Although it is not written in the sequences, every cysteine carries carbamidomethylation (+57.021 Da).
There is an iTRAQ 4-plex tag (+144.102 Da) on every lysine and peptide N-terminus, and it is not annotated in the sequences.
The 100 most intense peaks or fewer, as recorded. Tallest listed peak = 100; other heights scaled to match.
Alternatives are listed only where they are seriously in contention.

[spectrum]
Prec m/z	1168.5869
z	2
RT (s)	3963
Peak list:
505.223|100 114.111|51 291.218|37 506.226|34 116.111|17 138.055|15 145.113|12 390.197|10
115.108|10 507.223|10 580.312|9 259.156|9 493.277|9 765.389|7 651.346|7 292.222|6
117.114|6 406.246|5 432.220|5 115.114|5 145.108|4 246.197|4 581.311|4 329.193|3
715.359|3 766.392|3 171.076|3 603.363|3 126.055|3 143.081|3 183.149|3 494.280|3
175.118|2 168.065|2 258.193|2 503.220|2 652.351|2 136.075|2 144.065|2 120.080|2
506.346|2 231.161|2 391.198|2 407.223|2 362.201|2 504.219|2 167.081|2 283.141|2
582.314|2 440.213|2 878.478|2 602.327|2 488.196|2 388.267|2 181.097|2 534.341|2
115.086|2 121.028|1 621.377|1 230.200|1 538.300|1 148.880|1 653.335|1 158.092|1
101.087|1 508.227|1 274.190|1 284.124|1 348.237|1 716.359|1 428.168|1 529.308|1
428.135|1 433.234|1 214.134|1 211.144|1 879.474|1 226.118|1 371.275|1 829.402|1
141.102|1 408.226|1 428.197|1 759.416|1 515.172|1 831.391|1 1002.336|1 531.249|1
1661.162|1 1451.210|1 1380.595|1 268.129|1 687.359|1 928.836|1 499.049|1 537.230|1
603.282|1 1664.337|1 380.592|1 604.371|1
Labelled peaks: {"291.218": "y1 +K", "406.246": "y2 +D", "493.277": "y3 +S", "580.312": "y4 +S", "651.346": "y5 +A", "765.389": "y6 +N", "878.478": "y7 +L", "259.156": "b1 +N", "390.197": "b2 +M", "505.223": "b3 +D", "715.359": "b5 +PL", "829.402": "b6 +N", "274.190": "y1-NH3", "488.196": "b3-NH3", "231.161": "a1", "362.201": "a2", "183.149": "internal PL-CO", "211.144": "internal PL", "114.111": "reporter ion", "115.108": "reporter ion", "115.114": "reporter ion", "116.111": "reporter ion", "117.114": "reporter ion", "292.222": "y1 iso1", "391.198": "b2 iso1", "494.280": "y3 iso1", "506.226": "b3 iso1", "581.311": "y4 iso1", "582.314": "y4 iso2", "652.351": "y5 iso1", "716.359": "b5 iso1", "766.392": "y6 iso1", "879.474": "y7 iso1"}
Peptide call: NMDPLNDNVTSLLNASSDK, secure
Elemental formula: C91[13C]6H162N26[15N]2O36S | Theoretical neutral mass: 2335.1569 Da | Mass error: +1.0 ppm | Cleavages seen: 12 of 18 | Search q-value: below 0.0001 | Protein: Myosin-11 (MYH11, P35749) | Organism: Homo sapiens | Order not fixed by the main ion series: P4-L5, D7-L12

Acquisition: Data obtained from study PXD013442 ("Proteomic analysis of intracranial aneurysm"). The sample derives from Homo sapiens. Sample details: material: brain vessel tissue; groups in itraq mix: control and three intracranial aneurysm subgroups (pooled). The digesting enzyme was trypsin. MS/MS on LTQ Orbitrap, fragmentation by HCD.